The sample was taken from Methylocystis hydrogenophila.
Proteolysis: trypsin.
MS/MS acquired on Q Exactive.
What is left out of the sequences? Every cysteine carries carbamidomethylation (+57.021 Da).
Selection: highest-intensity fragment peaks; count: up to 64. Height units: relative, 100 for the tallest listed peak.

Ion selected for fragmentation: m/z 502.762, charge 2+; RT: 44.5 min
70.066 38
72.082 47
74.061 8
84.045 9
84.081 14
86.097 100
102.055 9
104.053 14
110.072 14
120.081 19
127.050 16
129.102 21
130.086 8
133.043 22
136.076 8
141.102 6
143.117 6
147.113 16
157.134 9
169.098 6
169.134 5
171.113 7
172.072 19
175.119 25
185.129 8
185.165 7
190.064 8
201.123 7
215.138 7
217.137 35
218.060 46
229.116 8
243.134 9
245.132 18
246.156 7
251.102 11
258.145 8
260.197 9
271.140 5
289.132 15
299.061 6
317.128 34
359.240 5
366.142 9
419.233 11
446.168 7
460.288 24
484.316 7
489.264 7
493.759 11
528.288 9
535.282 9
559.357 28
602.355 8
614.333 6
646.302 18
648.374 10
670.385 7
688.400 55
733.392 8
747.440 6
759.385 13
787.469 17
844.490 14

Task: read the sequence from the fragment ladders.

The precursor appears at m/z 502.762 with charge 2+; its neutral mass is 1003.509 Da.

Beginning at water plus a proton (19.018), read the y ions from the C-terminus:
y1 175.119: +156.101 = R
y2 246.156: +71.037 = A
y3 359.240: +113.084 = L/I
y4 460.288: +101.048 = T
y5 559.357: +99.069 = V
y6 688.400: +129.043 = E
y7 787.469: +99.069 = V
y8 844.490: +57.021 = G
From the last y ion to the intact peptide (MH+): 160.03 = C(+57.02)

Here is the b series, read from the N-terminus and starting from a proton (1.007):
b2 218.060: +217.053 = possibly C(+57.02) + G (order not shown)
b3 317.128: +99.068 = V
b4 446.168: +129.040 = E

Result: CGVEVTLAR, 1003.512 Da (calculated). The ladders do not distinguish L from I.

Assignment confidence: very high, 99%
Marked peaks:
| m/z | ion |
|---|---|
| 72.082 | V immonium |
| 74.061 | T immonium |
| 84.045 | E-H2O immonium |
| 86.097 | L/I immonium |
| 102.055 | E immonium |
| 133.043 | a1 |
| 157.134 | internal LA-CO |
| 175.119 | y1 |
| 185.129 | internal LA |
| 190.064 | a2 |
| 201.123 | internal VT |
| 215.138 | internal TL |
| 218.060 | b2 |
| 229.116 | internal VE |
| 246.156 | y2 |
| 289.132 | a3 |
| 317.128 | b3 |
| 359.240 | y3 |
| 446.168 | b4 |
| 460.288 | y4 |
| 493.759 | p-H2O^2+ |
| 559.357 | y5 |
| 670.385 | y6-H2O |
| 688.400 | y6 |
| 787.469 | y7 |
| 844.490 | y8 |
Looks chimeric with: GNVMLGVADK, charge 2, m/z 502.27; its peaks: y1 147.113, b2 172.072, b3 271.140, y5 489.264, y6 602.355, y7 733.392